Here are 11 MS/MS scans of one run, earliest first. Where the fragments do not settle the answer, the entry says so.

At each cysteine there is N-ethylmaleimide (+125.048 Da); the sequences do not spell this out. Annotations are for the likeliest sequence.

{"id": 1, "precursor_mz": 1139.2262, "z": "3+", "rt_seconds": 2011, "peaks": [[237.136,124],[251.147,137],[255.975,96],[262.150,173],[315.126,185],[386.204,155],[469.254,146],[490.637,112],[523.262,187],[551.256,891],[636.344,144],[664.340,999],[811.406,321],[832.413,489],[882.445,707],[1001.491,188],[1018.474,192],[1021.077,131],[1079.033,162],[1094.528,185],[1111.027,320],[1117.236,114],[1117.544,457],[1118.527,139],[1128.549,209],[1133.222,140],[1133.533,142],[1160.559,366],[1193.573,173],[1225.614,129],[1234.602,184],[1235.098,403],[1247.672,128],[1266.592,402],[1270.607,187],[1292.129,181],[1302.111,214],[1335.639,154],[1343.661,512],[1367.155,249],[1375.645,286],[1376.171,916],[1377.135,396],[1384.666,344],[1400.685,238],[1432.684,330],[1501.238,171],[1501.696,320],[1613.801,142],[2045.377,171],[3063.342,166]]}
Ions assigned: 262.150 y2, 832.413 y7, 1018.474 y9, 1384.666 y12, 1111.027 y19^2, 1160.559 y20^2, 1266.592 y22^2, 1302.111 y23^2, 1375.645 y24^2, 315.126 b4, 551.256 b6, 664.340 b7, 811.406 b8, 882.445 b9, 1094.528 b11, 1193.573 b12, 251.147 y4-H2O^2, 1128.549 y10-H2O, 1079.033 y19-CH4SO^2, 1234.602 y22-CH4SO^2, 1343.661 y24-CH4SO^2, 1367.155 y24-NH3^2, 1400.685 b14-H2O, 523.262 a6, 636.344 a7, 469.254 int. HIFA, 1235.098 y22-CH4SO^2 isotope
Putative IDs:
  GGAEVHIFAPDVPQM(ox)HVIDHTKGEPSEKESR isolated at M+2 (prob. 90%)
Modifications: oxidation on M15; Elemental formula: C147H229N43O49S

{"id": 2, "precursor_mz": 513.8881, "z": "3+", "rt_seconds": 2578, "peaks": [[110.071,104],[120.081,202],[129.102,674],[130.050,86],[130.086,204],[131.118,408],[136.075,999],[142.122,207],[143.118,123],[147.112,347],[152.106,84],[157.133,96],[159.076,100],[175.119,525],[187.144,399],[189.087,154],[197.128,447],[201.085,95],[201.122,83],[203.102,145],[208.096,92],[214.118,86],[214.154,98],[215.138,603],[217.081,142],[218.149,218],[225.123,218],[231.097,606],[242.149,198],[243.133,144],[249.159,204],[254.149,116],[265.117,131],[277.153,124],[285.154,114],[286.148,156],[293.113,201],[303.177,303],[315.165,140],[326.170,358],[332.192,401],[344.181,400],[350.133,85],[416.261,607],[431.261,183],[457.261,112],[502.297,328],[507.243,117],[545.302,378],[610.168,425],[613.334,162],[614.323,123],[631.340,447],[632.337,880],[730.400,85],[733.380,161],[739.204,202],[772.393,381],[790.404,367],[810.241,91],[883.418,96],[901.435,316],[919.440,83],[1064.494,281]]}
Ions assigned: 147.112 y1, 218.149 y2, 332.192 y3, 431.261 y4, 502.297 y5, 631.340 y6, 730.400 y7, 242.149 b2, 610.168 b5, 739.204 b6, 810.241 b7, 129.102 y1-H2O, 130.086 y1-NH3, 201.122 y2-NH3, 315.165 y3-NH3, 613.334 y6-H2O, 614.323 y6-NH3, 225.123 b2-NH3, 214.154 a2, 285.154 int. AVN
Putative IDs:
  LQDAEEAVEAVNAK, carrying an iron(III) ion in place of three protons (+52.911 Da) at an undetermined site (prob. 90%)

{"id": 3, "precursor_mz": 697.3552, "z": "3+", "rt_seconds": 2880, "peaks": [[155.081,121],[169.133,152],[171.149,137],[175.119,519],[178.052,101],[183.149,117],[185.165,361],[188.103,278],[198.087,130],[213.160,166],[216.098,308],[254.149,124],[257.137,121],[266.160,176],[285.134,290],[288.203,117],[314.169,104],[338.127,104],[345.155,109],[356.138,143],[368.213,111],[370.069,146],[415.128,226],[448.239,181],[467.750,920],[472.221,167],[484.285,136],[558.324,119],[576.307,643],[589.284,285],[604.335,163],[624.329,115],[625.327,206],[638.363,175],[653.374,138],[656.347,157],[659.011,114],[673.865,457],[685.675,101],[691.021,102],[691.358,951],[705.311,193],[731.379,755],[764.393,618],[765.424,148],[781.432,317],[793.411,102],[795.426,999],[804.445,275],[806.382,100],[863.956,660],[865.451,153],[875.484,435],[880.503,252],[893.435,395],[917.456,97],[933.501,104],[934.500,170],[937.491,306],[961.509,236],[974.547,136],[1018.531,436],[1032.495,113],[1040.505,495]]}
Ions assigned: 175.119 y1, 934.500 y6, 467.750 y6^2, 624.329 y9^2, 673.865 y10^2, 731.379 y11^2, 795.426 y12^2, 863.956 y13^2, 576.307 y13^3, 937.491 y14^2, 625.327 y14^3, 659.011 y15^3, 216.098 b2, 705.311 y4-NH3, 1032.495 y7-NH3, 198.087 b2-H2O, 345.155 b3-H2O, 188.103 a2, 691.021 parent-H2O^3, 185.165 int. LV-CO, 213.160 int. LV, 257.137 int. FH-CO, 266.160 int. HK, 285.134 int. FH, 314.169 int. DVV, 691.358 parent-H2O^3 isotope
Putative IDs:
  NTFHKDVVVDLVCYRR isolated at M+1 (prob. 85%)
Modifications: only the fixed ones; Elemental formula: C93H145N27O26S

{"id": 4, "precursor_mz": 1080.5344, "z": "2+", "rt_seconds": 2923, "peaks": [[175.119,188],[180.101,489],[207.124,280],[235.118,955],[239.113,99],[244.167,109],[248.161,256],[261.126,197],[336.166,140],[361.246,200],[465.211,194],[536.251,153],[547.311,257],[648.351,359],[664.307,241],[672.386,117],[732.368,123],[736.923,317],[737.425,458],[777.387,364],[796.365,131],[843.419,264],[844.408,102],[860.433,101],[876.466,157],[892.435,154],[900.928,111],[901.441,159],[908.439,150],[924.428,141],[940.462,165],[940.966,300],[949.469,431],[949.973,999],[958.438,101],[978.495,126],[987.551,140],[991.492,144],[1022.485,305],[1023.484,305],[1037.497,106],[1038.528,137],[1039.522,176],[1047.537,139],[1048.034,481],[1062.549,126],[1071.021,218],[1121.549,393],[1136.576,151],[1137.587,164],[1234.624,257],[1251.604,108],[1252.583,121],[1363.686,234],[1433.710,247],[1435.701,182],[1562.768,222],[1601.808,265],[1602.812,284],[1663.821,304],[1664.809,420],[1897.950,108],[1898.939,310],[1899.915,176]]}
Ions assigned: 248.161 y2, 361.246 y3, 547.311 y5, 648.351 y6, 777.387 y7, 908.439 y8, 1022.485 y9, 1121.549 y10, 1234.624 y11, 1433.710 y13, 1562.768 y14, 1663.821 y15, 900.928 y16^2, 1897.950 y17, 949.469 y17^2, 261.126 b2, 796.365 b7, 924.428 b8, 1037.497 b9, 1136.576 b10, 892.435 y16-NH3^2, 940.462 y17-H2O^2, 940.966 y17-NH3^2, 732.368 b7-CH4SO, 1071.021 parent-NH3^2, 336.166 int. PHT, 465.211 int. PHTE, 664.307 int. PHTEAQ, 949.973 y17^2 isotope, 1023.484 y9 isotope, 1137.587 b10 isotope, 1898.939 y17 isotope
Putative IDs:
  IM(ox)PHTEAQIVNMETGELTK isolated at M+2 (prob. 99%)
Modifications: oxidation on M2; Elemental formula: C91H152N24O32S2

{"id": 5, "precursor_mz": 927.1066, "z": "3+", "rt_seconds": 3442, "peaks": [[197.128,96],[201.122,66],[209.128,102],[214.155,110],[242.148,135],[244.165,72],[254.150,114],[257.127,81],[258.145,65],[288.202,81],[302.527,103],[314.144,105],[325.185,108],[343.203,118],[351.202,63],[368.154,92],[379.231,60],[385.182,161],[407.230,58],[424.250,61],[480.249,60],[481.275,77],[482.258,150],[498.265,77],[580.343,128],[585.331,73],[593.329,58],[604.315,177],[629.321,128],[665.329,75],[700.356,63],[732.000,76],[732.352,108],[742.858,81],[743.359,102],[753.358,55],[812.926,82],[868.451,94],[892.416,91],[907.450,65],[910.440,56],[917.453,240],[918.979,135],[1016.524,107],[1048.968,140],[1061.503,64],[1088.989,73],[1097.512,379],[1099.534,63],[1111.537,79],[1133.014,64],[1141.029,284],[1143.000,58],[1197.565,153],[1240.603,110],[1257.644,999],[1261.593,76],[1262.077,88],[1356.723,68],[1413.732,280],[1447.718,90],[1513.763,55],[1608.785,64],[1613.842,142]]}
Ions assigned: 343.203 y3, 585.331 y5, 700.356 y6, 742.858 y12^2, 892.416 y15^2, 1048.968 y18^2, 1097.512 y19^2, 1141.029 y20^2, 1197.565 y21^2, 1261.593 y23^2, 257.127 b3, 314.144 b4, 385.182 b5, 498.265 b6, 368.154 b5-NH3, 480.249 b6-H2O, 665.329 b8-NH3, 1088.989 b21-NH3^2, 242.148 int. GAI, 743.359 y12^2 isotope
Putative IDs:
  NAAGAISPPSEPSDAITCRDDLEAPR isolated at M+1 (prob. 90%)
Modifications: only the fixed ones; Elemental formula: C115H184N34O44S; Organism: Rattus norvegicus

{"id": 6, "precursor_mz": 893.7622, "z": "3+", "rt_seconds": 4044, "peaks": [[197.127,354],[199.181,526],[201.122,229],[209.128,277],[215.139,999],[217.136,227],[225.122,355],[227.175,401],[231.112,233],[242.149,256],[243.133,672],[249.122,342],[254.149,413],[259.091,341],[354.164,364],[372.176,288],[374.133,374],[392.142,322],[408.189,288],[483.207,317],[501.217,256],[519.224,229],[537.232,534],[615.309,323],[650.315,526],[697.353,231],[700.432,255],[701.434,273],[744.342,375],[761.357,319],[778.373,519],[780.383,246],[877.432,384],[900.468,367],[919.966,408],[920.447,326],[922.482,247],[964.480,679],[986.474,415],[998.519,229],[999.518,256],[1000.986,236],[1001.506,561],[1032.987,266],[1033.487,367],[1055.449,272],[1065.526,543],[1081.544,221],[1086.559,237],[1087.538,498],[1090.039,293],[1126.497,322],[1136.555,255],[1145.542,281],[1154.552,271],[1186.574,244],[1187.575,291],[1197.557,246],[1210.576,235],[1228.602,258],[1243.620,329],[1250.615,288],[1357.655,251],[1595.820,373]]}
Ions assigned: none made
Putative IDs: not identified

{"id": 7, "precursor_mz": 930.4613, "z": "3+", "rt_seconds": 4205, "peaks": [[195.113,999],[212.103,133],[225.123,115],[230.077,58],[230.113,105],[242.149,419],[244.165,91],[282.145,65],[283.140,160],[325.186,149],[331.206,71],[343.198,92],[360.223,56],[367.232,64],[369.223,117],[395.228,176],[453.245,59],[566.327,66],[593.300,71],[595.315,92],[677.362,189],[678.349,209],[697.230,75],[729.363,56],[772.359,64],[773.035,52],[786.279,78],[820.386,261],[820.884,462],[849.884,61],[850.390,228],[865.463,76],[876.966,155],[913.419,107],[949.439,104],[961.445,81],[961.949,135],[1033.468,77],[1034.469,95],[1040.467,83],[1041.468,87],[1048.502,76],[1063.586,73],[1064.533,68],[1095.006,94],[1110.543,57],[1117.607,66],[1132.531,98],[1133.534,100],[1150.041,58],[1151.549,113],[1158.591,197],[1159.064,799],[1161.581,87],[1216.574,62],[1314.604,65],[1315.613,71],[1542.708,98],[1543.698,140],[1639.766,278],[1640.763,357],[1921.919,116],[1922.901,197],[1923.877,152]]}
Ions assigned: 678.349 y4, 1064.533 y8, 1151.549 y9, 1314.604 y10, 1542.708 y12, 1639.766 y13, 820.386 y13^2, 913.419 y15^2, 1922.901 y16, 961.949 y16^2, 1110.543 y19^2, 1159.064 y20^2, 242.149 b2, 343.198 b3, 865.463 b8, 1133.534 y9-H2O, 1150.041 y20-H2O^2, 225.123 b2-NH3, 325.186 b3-H2O, 453.245 b4-H2O, 282.145 int. PPS, 395.228 int. PPSL, 820.884 y13^2 isotope, 1315.613 y10 isotope, 1543.698 y12 isotope, 1640.763 y13 isotope
Putative IDs:
  LQTQPPSLPGQ(deam)PPMYSGTIDCFRK isolated at M+2 (prob. 90%)
Modifications: deamidation on Q11; Elemental formula: C124H191N31O38S2; Organism: Rattus norvegicus

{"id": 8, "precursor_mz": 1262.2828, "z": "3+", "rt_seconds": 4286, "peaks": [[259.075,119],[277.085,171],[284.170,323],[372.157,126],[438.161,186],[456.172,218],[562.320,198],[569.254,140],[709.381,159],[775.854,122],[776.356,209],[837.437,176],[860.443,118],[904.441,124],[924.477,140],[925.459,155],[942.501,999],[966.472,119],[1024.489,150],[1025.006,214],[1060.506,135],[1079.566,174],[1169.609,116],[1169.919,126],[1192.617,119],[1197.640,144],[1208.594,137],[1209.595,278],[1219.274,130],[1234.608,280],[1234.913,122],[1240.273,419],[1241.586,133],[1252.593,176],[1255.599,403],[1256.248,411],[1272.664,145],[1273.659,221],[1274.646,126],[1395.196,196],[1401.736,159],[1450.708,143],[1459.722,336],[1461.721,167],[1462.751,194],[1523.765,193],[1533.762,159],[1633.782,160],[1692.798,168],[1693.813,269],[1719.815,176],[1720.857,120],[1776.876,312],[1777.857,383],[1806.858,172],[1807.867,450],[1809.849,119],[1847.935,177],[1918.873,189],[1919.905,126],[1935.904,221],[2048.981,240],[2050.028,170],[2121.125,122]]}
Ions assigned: 284.170 y2, 942.501 y8, 1401.736 y12, 1720.857 y15, 1777.857 y16, 2048.981 y19, 1025.006 y19^2, 1273.659 y24^2, 1395.196 y27^2, 1459.722 y28^2, 1523.765 y29^2, 277.085 b2, 775.854 b14^2, 1060.506 b21^2, 924.477 y8-H2O, 1450.708 y28-H2O^2, 259.075 b2-H2O, 372.157 b3-H2O, 1809.849 b34-H2O^2, 1240.273 parent-CH4SO^3, 1255.599 parent-H2O^3, 776.356 b14^2 isotope
Putative IDs:
  EM(ox)IESMKEGSVVVDLAAEAGGN(deam)FETTKPGELYVHK isolated at M+2 (prob. 90%)
Modifications: oxidation on M2 and deamidation on N22; Elemental formula: C164H260N40O58S2; Organism: Rattus norvegicus

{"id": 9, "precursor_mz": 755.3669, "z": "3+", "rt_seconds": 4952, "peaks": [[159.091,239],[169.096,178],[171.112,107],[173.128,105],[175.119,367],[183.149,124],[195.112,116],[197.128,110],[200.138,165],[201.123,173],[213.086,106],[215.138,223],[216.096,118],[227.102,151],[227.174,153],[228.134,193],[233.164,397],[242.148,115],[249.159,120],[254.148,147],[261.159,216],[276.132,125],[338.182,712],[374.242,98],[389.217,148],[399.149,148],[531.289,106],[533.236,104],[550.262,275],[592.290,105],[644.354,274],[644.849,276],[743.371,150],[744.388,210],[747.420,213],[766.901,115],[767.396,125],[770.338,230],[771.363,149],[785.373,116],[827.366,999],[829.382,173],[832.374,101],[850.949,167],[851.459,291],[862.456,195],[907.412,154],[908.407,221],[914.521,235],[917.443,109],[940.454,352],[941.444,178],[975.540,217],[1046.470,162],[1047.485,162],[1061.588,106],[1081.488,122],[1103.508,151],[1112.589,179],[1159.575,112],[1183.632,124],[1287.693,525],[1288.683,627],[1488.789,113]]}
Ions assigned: 175.119 y1, 338.182 y2, 550.262 y4, 770.338 y6, 827.366 y7, 940.454 y8, 1103.508 y9, 276.132 b2, 917.443 b8, 1046.470 b9, 1159.575 b10, 533.236 y4-NH3, 771.363 b7-NH3, 228.134 int. LGG
Putative IDs:
  FQGLDLNEELYLGGYPDYR isolated at M+2 (prob. 99%)
Modifications: none; Elemental formula: C104H148N24O33

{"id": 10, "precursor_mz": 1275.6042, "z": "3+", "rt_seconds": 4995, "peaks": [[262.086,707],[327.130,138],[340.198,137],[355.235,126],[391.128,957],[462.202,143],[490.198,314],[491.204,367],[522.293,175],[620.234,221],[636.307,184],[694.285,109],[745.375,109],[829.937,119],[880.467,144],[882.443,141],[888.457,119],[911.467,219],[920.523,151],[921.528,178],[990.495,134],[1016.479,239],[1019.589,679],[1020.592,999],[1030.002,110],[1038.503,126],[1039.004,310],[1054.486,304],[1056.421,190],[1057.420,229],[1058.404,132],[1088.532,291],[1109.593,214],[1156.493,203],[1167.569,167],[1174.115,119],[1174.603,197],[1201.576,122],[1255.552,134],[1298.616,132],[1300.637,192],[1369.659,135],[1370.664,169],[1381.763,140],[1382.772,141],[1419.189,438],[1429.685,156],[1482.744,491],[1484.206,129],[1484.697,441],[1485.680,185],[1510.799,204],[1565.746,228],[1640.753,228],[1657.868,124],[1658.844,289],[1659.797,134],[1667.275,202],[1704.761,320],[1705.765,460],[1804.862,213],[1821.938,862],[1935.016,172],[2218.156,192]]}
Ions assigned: 522.293 y4, 1482.744 y12, 1821.938 y15, 911.467 y15^2, 1935.016 y16, 2218.156 y19, 1109.593 y19^2, 1174.115 y20^2, 1370.664 y23^2, 1419.189 y24^2, 1667.275 y28^2, 262.086 b2, 391.128 b3, 490.198 b4, 694.285 b6, 327.130 b3-CH4SO, 462.202 a4, 340.198 int. PNK, 620.234 int. PFMDE
Putative IDs:
  M(ox)NEVGFYEPFMDEPSVIPNKPYTEEELVEFVK isolated at M+2 (prob. 90%)
Modifications: oxidation on M1; Elemental formula: C175H256N36O56S2; Organism: Rattus norvegicus

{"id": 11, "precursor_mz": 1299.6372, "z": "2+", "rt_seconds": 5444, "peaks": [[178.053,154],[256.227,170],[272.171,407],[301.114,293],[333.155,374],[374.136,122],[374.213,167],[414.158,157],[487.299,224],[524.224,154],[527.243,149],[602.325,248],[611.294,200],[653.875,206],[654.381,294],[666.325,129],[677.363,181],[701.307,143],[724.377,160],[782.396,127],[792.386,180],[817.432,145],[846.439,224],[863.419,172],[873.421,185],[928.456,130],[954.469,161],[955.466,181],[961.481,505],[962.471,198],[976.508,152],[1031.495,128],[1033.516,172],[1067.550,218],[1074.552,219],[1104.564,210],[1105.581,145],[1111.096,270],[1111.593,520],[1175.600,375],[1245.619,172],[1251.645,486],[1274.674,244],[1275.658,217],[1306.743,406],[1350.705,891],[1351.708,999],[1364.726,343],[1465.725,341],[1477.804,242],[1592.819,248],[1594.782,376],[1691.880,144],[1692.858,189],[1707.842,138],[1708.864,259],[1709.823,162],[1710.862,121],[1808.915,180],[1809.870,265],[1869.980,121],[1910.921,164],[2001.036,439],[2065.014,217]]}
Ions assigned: 611.294 y5, 724.377 y6, 954.469 y8, 1067.550 y9, 1350.705 y12, 1465.725 y13, 1594.782 y14, 1707.842 y15, 1808.915 y16, 955.466 y17^2, 301.114 b3, 1351.708 y12 isotope
Putative IDs:
  GQDLGDTTTLEDPSVITEIMSAFR isolated at M+2 (prob. 90%)
Modifications: none; Elemental formula: C110H178N28O42S; Organism: Rattus norvegicus

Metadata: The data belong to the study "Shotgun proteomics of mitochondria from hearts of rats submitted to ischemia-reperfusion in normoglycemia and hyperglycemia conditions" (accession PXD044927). The sample originates from Rattus norvegicus. Study of how hyperglycemia affects heart sensitivity to ischemia-reperfusion. Isolated rat hearts were perfused ex vivo with normoglycemic or hyperglycemic Krebs-Henseleit buffer and submitted to ischemia-reperfusion, and cardiac mitochondria were analysed by label-free shotgun proteomics. Conditions of this sample: material: cardiac mitochondria; treatment: ex vivo ischemia-reperfusion; medium: hyperglycemic Krebs-Henseleit buffer. Proteins were cut into peptides with trypsin. Measurements were performed with Q Exactive HF as the instrument.